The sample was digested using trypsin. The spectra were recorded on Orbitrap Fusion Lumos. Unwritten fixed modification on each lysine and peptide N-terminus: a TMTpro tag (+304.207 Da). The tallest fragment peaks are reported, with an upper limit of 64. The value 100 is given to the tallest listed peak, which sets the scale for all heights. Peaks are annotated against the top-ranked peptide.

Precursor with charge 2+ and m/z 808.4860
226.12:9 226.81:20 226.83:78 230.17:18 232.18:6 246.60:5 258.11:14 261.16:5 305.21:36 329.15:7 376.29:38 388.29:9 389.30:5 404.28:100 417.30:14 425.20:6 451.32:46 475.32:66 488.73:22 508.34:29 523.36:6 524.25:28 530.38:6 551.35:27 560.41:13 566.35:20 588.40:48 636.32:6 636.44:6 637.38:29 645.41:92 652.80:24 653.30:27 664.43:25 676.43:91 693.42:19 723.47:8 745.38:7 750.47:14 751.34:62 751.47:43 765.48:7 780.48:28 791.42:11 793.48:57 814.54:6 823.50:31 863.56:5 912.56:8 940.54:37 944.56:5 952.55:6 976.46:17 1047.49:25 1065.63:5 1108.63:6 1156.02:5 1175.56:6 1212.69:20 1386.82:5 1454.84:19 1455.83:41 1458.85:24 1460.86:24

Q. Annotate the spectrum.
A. [(451.32, "y1"), (508.34, "y2"), (676.43, "y4"), (823.50, "y5"), (952.55, "y6"), (1065.63, "y7"), (1212.69, "y8"), (404.28, "b1"), (551.35, "b2"), (664.43, "b3"), (793.48, "b4"), (940.54, "b5"), (1108.63, "b7"), (376.29, "a1"), (523.36, "a2"), (636.44, "a3"), (765.48, "a4"), (912.56, "a5"), (226.12, "int PAG"), (305.21, "cleaved tag")]

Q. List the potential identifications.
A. VFLEFPAGK, 99%

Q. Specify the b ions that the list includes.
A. b1, b2, b3, b4, b5 and b7.

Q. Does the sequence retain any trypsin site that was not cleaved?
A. No site was missed.

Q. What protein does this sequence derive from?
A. GDP-mannose pyrophosphatase (nudF, Q6MIH8), residues 70 to 78.

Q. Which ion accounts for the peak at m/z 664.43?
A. The ion at m/z 664.43 is b3, corresponding to the first 3 residues (VFL), charge 1+.